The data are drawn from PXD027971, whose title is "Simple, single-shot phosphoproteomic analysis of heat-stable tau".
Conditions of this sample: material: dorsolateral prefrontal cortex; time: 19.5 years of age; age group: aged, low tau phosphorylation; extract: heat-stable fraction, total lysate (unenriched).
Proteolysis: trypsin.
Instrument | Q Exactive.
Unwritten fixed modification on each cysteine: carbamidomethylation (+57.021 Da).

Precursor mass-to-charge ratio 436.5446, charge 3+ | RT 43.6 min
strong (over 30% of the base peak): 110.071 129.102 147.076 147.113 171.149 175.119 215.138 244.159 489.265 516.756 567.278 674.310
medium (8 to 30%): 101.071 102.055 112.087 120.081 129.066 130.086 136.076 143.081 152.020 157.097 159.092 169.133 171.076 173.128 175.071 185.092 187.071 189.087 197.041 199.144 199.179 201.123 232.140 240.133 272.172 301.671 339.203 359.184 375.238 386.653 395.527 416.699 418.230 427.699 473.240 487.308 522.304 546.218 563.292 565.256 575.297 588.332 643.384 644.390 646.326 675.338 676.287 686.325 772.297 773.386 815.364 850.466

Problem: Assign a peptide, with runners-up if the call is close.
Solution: SSTSIDDDVGRR - 0.99

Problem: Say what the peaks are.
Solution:
  112.087 R-NH3 immonium
  147.076 a2
  175.071 b2
  175.119 y1
  244.159 y4²⁺
  301.671 y5²⁺
  359.184 y6²⁺
  416.699 y7²⁺
  473.240 y8²⁺
  487.308 y4
  516.756 y9²⁺
  567.278 y10²⁺
  815.364 y7-NH3

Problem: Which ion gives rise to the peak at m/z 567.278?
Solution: Ion y10²⁺ is the peak at m/z 567.278: the last 10 residues (TSIDDDVGRR), charge 2+.

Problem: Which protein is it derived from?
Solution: Protein piccolo (PCLO, F7HKA9, Macaca mulatta), residues 1593 to 1604 (not unique: other genes encoding it, 1).